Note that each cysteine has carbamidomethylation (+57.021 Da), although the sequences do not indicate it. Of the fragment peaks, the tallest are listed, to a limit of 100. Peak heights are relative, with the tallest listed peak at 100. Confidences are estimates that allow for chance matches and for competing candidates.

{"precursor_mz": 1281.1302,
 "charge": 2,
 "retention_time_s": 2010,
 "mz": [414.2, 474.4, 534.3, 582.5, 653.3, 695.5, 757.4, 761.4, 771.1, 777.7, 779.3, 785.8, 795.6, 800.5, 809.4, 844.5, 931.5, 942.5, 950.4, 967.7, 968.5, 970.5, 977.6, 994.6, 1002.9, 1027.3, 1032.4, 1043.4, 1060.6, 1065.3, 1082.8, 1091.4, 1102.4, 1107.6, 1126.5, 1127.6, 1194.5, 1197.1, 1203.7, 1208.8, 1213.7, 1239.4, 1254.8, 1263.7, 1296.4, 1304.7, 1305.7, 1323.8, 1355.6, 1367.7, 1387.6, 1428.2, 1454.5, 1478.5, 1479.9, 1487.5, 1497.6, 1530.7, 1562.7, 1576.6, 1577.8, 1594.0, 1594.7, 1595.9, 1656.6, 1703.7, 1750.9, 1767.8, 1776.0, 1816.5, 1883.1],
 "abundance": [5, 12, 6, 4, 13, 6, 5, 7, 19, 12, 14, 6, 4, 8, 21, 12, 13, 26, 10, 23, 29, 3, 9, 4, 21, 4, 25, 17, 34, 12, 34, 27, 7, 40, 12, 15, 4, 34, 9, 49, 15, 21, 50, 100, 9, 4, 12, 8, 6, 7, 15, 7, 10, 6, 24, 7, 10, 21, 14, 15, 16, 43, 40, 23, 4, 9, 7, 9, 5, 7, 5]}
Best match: YLAEFATGN[Deamidated]DRKEAAENSLVAYK
Reliability: 60%
Other candidates: YLAEFATGNDR[Deamidated]KEAAENSLVAYK (prob. 30%)
Positional isomers that this scan does not fully resolve.
Protein: 14-3-3 protein epsilon (Ywhae, P62260)
Location: 131-153
Taxon: Rattus norvegicus
Assigned peaks, assuming the first: b6 695.5; b9-H2O 950.4; b9 968.5; y9-NH3 977.6; y9 994.6; y19++ 1043.4; b10-H2O or y10 1065.3; y20++ 1107.6; b21++ 1126.5; y11 1194.5; b11 1239.4; y12-H2O 1304.7; y12-NH3 1305.7; b12 1367.7; b13-NH3 1479.9; y14 1594.0; b16-NH3 1750.9; b16 1767.8

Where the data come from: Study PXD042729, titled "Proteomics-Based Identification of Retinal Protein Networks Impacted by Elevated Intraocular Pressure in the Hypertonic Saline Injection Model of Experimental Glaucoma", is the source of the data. The analysed material came from Rattus norvegicus. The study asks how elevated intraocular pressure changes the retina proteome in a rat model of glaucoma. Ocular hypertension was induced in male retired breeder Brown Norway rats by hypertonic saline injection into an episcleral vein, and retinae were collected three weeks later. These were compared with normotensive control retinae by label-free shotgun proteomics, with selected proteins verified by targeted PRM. The peptides result from digestion with trypsin. Measured on LTQ Orbitrap Velos. Fragment tolerance: 0.5 m/z.